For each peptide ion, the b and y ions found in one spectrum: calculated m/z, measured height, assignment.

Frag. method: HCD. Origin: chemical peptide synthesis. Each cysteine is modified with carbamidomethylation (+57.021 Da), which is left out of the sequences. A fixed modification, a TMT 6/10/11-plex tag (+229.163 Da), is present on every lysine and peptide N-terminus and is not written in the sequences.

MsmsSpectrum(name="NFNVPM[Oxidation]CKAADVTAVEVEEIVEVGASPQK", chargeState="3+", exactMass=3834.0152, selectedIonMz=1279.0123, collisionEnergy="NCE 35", peak_list=[(344.213, 16, "b1"), (376.276, 45, "y1"), (491.282, 9, "b2"), (504.334, 5, "y2"), (601.387, 100, "y3"), (605.324, 39, "b3"), (688.419, 43, "y4"), (704.393, 50, "b4"), (733.388, 5, "b8(2+)"), (759.456, 18, "y5"), (768.907, 5, "b9(2+)"), (804.426, 2, "b10(2+)"), (816.478, 82, "y6"), (861.939, 14, "b11(2+)"), (911.473, 7, "b12(2+)"), (915.546, 39, "y7"), (957.025, 7, "y16(2+)"), (961.997, 5, "b13(2+)"), (997.516, 16, "b14(2+)"), (1044.589, 36, "y8"), (1047.050, 11, "b15(2+)"), (1111.571, 16, "b16(2+)"), (1143.657, 36, "y9"), (1161.105, 7, "b17(2+)"), (1225.627, 9, "b18(2+)"), (1256.741, 16, "y10"), (1290.148, 11, "b19(2+)"), (1385.784, 7, "y11"), (1514.826, 7, "y12")])

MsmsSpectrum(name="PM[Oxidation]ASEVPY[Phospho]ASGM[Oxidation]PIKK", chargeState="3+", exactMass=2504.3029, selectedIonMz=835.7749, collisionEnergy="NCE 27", peak_list=[(367.270, 13, "y2(2+)"), (376.276, 27, "y1"), (472.339, 100, "y4(2+)"), (545.857, 14, "y5(2+)"), (574.367, 24, "y6(2+)"), (617.883, 14, "y7(2+)"), (653.402, 14, "y8(2+)"), (733.534, 11, "y2"), (761.370, 19, "b5"), (823.443, 71, "y10(2+)"), (860.439, 64, "b6"), (872.977, 23, "y11(2+)"), (937.499, 6, "y12(2+)"), (943.670, 26, "y4"), (981.015, 7, "y13(2+)"), (1016.533, 7, "y14(2+)"), (1065.524, 14, "b15(2+)"), (1271.558, 8, "b9"), (1562.647, 10, "b12")])

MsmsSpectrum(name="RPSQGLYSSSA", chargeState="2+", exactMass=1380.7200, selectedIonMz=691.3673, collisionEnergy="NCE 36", peak_list=[(177.087, 52, "y2"), (264.119, 13, "y3"), (351.151, 5, "y4"), (378.222, 25, "b5(2+)"), (386.271, 28, "b1"), (434.764, 66, "b6(2+)"), (514.214, 5, "y5"), (516.295, 100, "b7(2+)"), (559.811, 100, "b8(2+)"), (570.356, 3, "b3"), (603.327, 69, "b9(2+)"), (646.843, 40, "b10(2+)"), (698.415, 9, "b4"), (755.436, 25, "b5"), (868.520, 59, "b6"), (996.463, 8, "y10"), (1031.583, 33, "b7"), (1118.616, 22, "b8"), (1205.648, 10, "b9")])

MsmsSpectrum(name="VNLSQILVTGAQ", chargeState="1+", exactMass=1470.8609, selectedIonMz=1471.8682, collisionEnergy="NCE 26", peak_list=[(329.239, 3, "b1"), (443.282, 2, "b2"), (556.366, 4, "b3"), (643.398, 7, "b4"), (771.456, 18, "b5"), (884.540, 44, "b6"), (997.624, 66, "b7"), (1096.693, 100, "b8"), (1197.740, 48, "b9"), (1254.762, 13, "b10"), (1325.799, 49, "b11")])